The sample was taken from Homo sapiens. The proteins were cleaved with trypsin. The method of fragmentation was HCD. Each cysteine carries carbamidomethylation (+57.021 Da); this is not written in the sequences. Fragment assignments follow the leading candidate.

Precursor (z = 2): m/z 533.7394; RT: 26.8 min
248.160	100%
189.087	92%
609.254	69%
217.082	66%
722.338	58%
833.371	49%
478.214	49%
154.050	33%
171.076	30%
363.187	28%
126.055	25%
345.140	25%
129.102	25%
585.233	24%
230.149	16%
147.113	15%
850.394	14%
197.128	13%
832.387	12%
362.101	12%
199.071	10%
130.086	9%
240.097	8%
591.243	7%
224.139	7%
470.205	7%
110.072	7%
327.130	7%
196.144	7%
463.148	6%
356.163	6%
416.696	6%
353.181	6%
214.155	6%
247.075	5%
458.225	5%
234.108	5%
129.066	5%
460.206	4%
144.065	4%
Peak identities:
- 147.113: y1
- 248.160: y2
- 363.187: y3
- 478.214: y4
- 609.254: y5
- 722.338: y6
- 850.394: y7
- 217.082: b2
- 345.140: b3
- 458.225: b4
- 129.102: y1-H2O
- 130.086: y1-NH3
- 230.149: y2-H2O
- 460.206: y4-H2O
- 591.243: y5-H2O
- 832.387: y7-H2O
- 833.371: y7-NH3
- 416.696: y7-H2O++
- 199.071: b2-H2O
- 327.130: b3-H2O
- 189.087: a2
- 247.075: internal MN[+0.9840]
- 362.101: internal MN[+0.9840]D
- 463.148: internal MN[+0.9840]DT
Best hit: SEQLMN[+0.9840]DTK
Confidence in the match: 0.99
Elemental formula: C42H71N11O19S; Error: -0.6 ppm; Matched intensity: 78%; Cleavages seen: 7 of 8; Observed mass: 1065.464 Da; Order taken from the database: S1-E2